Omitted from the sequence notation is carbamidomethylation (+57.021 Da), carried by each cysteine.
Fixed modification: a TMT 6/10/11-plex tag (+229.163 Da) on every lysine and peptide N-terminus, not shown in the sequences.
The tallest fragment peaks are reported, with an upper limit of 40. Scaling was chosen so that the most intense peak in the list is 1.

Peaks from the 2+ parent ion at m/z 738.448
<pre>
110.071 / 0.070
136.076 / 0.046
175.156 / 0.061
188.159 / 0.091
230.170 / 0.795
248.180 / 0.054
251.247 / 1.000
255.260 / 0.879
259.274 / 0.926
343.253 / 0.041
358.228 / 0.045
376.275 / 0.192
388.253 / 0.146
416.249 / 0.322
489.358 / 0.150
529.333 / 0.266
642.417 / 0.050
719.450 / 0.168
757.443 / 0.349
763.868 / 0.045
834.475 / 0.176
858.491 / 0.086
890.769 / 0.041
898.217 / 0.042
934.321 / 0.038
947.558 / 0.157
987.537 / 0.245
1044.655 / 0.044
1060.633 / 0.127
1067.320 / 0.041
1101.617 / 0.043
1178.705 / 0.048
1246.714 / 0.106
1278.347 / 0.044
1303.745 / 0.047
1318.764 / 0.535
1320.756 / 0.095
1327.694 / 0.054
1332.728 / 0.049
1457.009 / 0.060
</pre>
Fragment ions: 230.170 is whole tag, 757.443 is b4+, 416.249 is b1+, 529.333 is b2+, 987.537 is b6+, 376.275 is y1+, 834.475 is y5+, 719.450 is y4+, 947.558 is y6+, 489.358 is y2+, 388.253 is a1+, 858.491 is b5+, 642.417 is b3+
Likeliest peptide: WLLDTEIK
Estimated confidence: near certain, 99%
Modified residues: only the fixed ones
Monoisotopic mass: 1474.8801 Da
Backbone bonds with an ion: 7 of 7
Observed mass: 1474.881 Da

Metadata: The sample material stems from Mytilus galloprovincialis. Experimental condition: run type: fraction series; material: gills; mixed conditions: control, solvent control (acetone) and TDCPP 10 µg/L at 7 and 28 days; extract: high pH reversed-phase peptide fraction; fraction: fraction 6. The peptides result from digestion with trypsin. Data acquired on LTQ Orbitrap Elite.